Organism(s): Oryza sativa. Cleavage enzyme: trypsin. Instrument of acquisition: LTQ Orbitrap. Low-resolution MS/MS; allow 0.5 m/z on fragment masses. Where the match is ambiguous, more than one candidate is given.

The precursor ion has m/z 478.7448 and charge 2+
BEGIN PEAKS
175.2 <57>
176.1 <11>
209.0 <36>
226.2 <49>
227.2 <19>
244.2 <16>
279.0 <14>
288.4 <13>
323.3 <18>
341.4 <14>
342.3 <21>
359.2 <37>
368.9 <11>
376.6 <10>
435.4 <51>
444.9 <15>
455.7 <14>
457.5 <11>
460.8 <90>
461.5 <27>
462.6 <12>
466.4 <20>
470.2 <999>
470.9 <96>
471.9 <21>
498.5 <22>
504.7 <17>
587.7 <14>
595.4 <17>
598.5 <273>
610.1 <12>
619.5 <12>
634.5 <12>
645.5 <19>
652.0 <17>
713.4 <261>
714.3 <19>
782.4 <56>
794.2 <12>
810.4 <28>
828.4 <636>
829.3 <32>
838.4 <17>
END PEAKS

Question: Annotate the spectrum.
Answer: 175.2 y1, 226.2 b2-18, 342.3 b3-17, 359.2 b3, 435.4 y3, 470.2 p-18^2, 598.5 y4, 713.4 y5, 714.3 y5+i, 782.4 b6, 810.4 y6-18, 828.4 y6, 829.3 y6+i

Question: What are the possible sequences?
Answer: KDDYFLR
Reliability: 99%
Alternatives: none close

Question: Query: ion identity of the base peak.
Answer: The m/z 470.2 peak is p-18^2, meaning the whole peptide after loss of water.

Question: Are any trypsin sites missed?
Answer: 1, located after K1.

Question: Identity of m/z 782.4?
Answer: The annotation at m/z 782.4 is b6, which stands for the first 6 residues (KDDYFL), charge 1+.